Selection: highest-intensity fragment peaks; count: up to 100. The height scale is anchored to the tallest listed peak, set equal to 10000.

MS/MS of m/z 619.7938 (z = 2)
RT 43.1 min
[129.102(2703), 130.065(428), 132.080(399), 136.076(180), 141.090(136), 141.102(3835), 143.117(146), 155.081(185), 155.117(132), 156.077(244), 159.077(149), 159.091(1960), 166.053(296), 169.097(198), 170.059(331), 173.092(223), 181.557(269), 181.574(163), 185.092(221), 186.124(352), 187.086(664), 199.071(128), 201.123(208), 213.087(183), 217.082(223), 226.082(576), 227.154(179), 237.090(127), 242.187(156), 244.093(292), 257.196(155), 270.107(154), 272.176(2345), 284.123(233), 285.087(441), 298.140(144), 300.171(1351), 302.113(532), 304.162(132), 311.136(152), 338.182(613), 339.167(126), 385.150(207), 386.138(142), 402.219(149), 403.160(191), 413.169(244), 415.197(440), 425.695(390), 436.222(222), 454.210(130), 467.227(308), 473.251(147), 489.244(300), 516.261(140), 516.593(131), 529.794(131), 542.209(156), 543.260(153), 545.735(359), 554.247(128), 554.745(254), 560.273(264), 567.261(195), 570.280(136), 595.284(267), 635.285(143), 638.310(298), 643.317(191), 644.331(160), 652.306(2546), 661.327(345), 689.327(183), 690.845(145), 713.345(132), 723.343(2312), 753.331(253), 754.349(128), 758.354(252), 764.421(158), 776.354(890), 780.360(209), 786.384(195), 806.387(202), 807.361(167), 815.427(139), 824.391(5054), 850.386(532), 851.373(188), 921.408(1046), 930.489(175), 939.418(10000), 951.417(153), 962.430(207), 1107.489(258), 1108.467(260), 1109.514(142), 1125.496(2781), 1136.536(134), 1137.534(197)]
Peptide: IWDTAGQERY (prob. 0.98)
Molecular formula: C55H79N15O18
Precursor error: +0.2 ppm
Share of listed intensity explained: 60%
Order taken from the database: R9-Y10
Annotation:
y2+	338.18
y3+	467.23
y4+	595.28
y5+	652.31
y6+	723.34
y7+	824.39
y8+	939.42
y9+	1125.50
b2+	300.17
b3+	415.20
y5-NH3+	635.29
y7-H2O+	806.39
y7-NH3+	807.36
y8-H2O+	921.41
y9-H2O+	1107.49
y9-NH3+	1108.47
y9-H2O++	554.25
b7-H2O+	754.35
a2+	272.18
internal TA-H2O	155.08
internal TA	173.09
internal DT-H2O	199.07
internal DT	217.08
internal WD	302.11
internal WDT-H2O	385.15
internal WDT	403.16
imm. Y	136.08
imm. W	159.09

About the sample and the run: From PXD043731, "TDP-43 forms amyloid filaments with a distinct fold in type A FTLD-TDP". The sample originates from Homo sapiens. Protease used: chymotrypsin. The fragmentation method was HCD, and the measurements were made on Orbitrap Eclipse.